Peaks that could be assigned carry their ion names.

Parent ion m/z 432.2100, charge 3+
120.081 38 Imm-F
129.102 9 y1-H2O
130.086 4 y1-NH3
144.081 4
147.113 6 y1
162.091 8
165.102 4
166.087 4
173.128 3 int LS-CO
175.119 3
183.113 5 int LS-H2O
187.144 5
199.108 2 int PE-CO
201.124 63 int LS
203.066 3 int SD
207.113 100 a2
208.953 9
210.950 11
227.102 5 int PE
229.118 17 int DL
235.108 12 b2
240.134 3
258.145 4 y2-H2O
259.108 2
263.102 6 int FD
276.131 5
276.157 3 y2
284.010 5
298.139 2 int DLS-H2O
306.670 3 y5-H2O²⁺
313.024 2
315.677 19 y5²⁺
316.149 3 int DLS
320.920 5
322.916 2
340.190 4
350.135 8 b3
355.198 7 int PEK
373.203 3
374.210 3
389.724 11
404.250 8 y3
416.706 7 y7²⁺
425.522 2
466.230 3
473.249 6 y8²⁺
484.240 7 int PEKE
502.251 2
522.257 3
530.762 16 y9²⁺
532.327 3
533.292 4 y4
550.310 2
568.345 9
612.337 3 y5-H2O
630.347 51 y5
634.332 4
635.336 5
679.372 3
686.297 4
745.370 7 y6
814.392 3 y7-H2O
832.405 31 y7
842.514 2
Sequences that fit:
  SFDLSDPEKEK - firm, 99%
Modifications: none
Monoisotopic mass: 1293.6089 Da
From protein: Trafficking protein particle complex subunit 11 (TRAPPC11, Q7Z392)
Species: Homo sapiens
Neutral mass: 1293.608 Da
Order not fixed by the main ion series: S1-F2

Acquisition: The analysed material came from Homo sapiens. Fragmentation type: HCD.